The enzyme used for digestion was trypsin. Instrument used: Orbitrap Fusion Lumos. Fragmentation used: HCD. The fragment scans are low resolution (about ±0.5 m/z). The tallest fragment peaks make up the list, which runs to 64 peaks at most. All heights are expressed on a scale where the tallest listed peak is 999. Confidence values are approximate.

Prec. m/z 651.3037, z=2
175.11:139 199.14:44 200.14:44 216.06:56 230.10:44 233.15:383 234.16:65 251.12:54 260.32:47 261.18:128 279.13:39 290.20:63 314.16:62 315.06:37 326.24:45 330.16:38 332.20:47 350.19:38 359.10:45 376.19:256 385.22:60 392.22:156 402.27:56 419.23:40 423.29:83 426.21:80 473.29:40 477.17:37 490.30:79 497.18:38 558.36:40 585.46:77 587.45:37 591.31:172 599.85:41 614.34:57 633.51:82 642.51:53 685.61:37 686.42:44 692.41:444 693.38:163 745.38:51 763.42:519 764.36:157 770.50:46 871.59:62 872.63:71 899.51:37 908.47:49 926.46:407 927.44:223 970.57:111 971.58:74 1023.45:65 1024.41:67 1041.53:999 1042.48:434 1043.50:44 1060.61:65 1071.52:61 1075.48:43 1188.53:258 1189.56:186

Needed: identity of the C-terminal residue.
Arginine, i.e. R.

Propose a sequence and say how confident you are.
IFDYATTAEDR
Probability correct: 99%

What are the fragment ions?
y(1)+ (175.11), a(2)+ (233.15), b(2)+ (261.18), y(2)+ (290.20), b(3)+ (376.19), y(3)-NH3+ (402.27), y(3)+ (419.23), y(4)-NH3+ (473.29), y(4)+ (490.30), y(5)+ (591.31), precursor-H2O++ (642.51), y(6)+ (692.41), y(7)-H2O+ (745.38), y(7)+ (763.42), y(7)+ isotope (764.36), y(8)-H2O+ (908.47), y(8)+ (926.46), y(8)+ isotope (927.44), y(9)-H2O+ (1023.45), y(9)-NH3+ (1024.41), y(9)+ (1041.53), y(9)+ isotope (1042.48), y(10)+ (1188.53), y(10)+ isotope (1189.56)

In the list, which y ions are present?
y1, y2, y3, y4, y5, y6, y7, y8, y9 and y10.

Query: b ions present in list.
b2 and b3.

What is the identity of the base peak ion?
m/z 1041.53 corresponds to y(9)+, i.e. the last 9 residues (DYATTAEDR), charge 1+.